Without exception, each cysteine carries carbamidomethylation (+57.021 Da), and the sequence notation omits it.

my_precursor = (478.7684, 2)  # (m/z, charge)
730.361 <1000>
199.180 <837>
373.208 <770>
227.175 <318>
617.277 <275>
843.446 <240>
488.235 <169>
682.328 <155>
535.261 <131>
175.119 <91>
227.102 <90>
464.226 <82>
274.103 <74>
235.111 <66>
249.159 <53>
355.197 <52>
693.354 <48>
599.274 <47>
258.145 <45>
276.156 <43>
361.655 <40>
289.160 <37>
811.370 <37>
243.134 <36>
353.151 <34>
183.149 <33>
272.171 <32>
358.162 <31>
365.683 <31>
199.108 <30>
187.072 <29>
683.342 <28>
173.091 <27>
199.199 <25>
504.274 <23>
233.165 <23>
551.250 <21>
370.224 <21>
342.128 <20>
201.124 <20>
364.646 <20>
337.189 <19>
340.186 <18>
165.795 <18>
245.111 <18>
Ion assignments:
730.36 y6
199.18 a2
373.21 y3
227.18 b2
617.28 y5
843.45 y7
488.24 y4
227.10 PE internal
355.20 y3-H2O
258.15 y2-H2O
276.16 y2
243.13 IE internal
358.16 IED internal
365.68 y6 2+
199.11 PE-CO internal
342.13 EDP internal
Proposed sequence: LLIEDPEK (prob. 0.99)
Mods: none
Calculated monoisotopic mass: 955.5226 Da
Cleavages seen: 6 of 7
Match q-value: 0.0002
Protein match: Aminomethyltransferase (gcvT, O67441)
Position in protein: 59-66
Protein's organism: Aquifex aeolicus
Neutral mass: 955.522 Da
Order not fixed by the main ion series: E7-K8

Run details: In terms of species, the sample is from Aquifex aeolicus. Protease: trypsin. The instrument in this experiment was Q Exactive; ions were fragmented by HCD.